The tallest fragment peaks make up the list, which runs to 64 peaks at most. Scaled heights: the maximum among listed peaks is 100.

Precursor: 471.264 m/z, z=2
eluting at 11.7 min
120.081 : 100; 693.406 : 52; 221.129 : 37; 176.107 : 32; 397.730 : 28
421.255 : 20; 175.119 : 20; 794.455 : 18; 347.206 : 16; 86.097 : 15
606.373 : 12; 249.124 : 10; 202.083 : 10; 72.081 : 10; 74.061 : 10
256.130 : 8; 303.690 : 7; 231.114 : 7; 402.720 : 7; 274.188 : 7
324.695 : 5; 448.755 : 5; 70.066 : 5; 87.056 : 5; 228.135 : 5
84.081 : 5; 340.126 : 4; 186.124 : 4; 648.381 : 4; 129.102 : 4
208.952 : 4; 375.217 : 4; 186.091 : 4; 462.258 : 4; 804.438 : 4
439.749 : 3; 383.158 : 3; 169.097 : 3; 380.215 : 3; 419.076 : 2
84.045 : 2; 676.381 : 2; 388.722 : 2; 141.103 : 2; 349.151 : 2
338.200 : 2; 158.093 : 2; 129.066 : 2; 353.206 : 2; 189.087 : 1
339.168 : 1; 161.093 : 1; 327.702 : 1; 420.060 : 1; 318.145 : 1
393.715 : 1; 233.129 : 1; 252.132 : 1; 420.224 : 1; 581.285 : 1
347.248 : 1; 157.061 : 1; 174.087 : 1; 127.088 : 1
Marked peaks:
- y1, 175.12
- y2, 274.19
- y3, 421.26
- y4, 606.37
- y4++, 303.69
- y5, 693.41
- y5++, 347.21
- y6, 794.46
- y6++, 397.73
- b2, 249.12
- y1-NH3, 158.09
- y5-NH3, 676.38
- y5-H2O++, 338.20
- y6-H2O++, 388.72
- b2-H2O, 231.11
- b3-H2O, 318.15
- b4-H2O++, 252.13
- a2, 221.13
- precursor-H2O++, 462.26
- TS-CO internal, 161.09
- TS internal, 189.09
- SK(+57.02)F internal, 420.22
- immonium V, 72.08
- immonium T, 74.06
- immonium F, 120.08
Proposed peptides:
  FTSK(+57.02)FVR 90%
PTMs: carbamidomethylation on K4 | Chemical formula: C44H68N12O11 | Monoisotopic mass: 940.5131 Da | Share of listed intensity explained: 69% | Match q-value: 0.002 | Order not shown by the fragments: none

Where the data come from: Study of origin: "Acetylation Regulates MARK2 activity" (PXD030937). Sample species: Homo sapiens. Sample conditions: strain: 293A; material: immunopurified MARK2 gel band from transfected cells; genotype: MARK2-K82R (kinase inactive) overexpression. The peptides result from digestion with trypsin. Fragment spectra were generated by HCD and measured on Q Exactive HF.